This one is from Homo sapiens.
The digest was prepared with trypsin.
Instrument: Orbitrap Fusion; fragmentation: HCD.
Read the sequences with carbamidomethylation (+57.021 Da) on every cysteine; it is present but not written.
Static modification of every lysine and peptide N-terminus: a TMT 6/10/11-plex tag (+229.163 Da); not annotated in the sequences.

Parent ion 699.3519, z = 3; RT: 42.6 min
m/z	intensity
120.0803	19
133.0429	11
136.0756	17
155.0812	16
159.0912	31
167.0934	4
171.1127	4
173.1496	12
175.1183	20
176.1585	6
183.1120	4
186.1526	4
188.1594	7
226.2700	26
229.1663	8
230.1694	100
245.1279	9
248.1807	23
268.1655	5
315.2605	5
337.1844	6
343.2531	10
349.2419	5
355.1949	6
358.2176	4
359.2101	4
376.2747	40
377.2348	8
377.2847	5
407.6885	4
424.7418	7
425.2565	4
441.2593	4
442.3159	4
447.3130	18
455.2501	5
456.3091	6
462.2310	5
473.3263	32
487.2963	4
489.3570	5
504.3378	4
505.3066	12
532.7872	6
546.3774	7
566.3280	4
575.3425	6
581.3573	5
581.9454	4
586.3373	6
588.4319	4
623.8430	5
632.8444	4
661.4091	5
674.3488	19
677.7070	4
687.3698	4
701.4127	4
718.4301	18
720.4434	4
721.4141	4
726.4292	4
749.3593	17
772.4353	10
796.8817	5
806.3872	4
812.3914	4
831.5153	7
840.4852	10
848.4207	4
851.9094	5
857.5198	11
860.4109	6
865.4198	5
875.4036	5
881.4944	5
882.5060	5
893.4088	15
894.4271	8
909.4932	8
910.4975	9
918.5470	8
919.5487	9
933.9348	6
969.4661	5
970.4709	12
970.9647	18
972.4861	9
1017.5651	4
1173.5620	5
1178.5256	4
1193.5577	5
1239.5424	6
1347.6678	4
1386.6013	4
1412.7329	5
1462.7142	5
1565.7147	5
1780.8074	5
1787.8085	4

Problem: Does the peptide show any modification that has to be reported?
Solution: Modifications to report: none.

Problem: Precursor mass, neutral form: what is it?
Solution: Neutral mass: 2095.034 Da; formula: (m/z − 1.00728) × 3.

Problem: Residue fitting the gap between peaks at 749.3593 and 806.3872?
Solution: Measured gap 57.0279 versus residue mass 57.0215: a match to glycine (G).

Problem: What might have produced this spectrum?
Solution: FQEDGSWCPMRPK
Estimated probability: 0.99
Other candidates: none

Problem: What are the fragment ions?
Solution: {"120.08": "imm(F)", "133.04": "imm(C(cam))", "159.09": "imm(W)", "230.17": "cleaved tag", "349.24": "a1", "376.27": "y1", "377.23": "b1", "456.31": "y2-17", "473.33": "y2", "487.30": "b2-18", "505.31": "b2", "674.35": "y9^2", "749.36": "b4", "806.39": "b5", "840.49": "y5-17", "851.91": "y12-17^2", "857.52": "y5", "860.41": "y12^2", "865.42": "a6", "875.40": "b6-18", "893.41": "b6", "1017.57": "y6", "1239.54": "b8", "1347.67": "y9", "1462.71": "y10"}